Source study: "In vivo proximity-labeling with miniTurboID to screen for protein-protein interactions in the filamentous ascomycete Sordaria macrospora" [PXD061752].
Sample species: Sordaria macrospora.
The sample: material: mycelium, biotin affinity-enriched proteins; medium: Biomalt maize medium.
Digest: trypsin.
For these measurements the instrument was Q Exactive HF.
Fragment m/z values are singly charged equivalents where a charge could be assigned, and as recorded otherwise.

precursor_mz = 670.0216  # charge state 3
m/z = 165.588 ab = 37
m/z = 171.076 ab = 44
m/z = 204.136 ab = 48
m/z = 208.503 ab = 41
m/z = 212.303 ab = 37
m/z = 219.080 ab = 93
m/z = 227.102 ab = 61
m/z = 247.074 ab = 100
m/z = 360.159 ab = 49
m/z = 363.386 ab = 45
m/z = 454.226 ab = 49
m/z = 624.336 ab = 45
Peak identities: 204.136 y2+ +GK, 454.226 y4+ +YS, 624.336 y6+ +GI, 247.074 b2+ +DM, 360.159 b3+ +I, 219.080 a2+, 227.102 internal PE
Call: DMIVVPEMIGSVIGIYSGK 0.90
Modified residues: none
Bonds covered: 5 of 18
Taxon: Sordaria macrospora
Order not shown by the fragments: D1-M2, V4-I13, G14-I15, Y16-S17, G18-K19